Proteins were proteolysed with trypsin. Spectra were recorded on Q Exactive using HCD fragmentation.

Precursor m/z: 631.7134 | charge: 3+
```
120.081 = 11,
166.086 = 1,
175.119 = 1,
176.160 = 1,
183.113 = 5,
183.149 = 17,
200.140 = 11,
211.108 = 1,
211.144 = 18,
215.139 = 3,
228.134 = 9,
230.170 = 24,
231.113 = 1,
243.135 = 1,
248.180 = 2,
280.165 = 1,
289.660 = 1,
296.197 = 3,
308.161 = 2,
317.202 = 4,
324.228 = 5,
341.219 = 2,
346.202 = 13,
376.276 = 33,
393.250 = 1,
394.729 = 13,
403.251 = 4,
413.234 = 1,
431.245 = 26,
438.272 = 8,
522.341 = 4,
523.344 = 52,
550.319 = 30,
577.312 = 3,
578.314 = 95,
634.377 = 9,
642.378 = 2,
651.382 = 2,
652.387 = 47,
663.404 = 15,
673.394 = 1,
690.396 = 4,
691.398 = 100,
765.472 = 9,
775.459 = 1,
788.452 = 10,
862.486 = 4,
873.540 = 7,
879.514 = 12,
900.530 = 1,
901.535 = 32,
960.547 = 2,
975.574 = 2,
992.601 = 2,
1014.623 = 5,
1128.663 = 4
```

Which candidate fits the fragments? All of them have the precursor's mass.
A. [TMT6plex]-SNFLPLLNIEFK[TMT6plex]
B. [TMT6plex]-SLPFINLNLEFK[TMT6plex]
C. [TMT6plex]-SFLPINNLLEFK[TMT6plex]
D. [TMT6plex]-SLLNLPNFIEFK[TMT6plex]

Which one? A, [TMT6plex]-SNFLPLLNIEFK[TMT6plex].

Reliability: 99%
Peaks accounted for:
376.276	y1
523.344	y2
652.387	y3
765.472	y4
879.514	y5
992.601	y6
317.202	b1
431.245	b2
578.314	b3
691.398	b4
788.452	b5
901.535	b6
1014.623	b7
1128.663	b8
634.377	y3-H2O
862.486	y5-NH3
975.574	y6-NH3
413.234	b2-H2O
673.394	b4-H2O
403.251	a2
550.319	a3
663.404	a4
873.540	a6
183.149	int LP-CO
200.140	int LN-CO
211.144	int LP
215.139	int IE-CO
228.134	int LN
243.135	int IE
324.228	int LPL
341.219	int LLN
438.272	int PLLN
120.081	F immonium
230.170	intact tag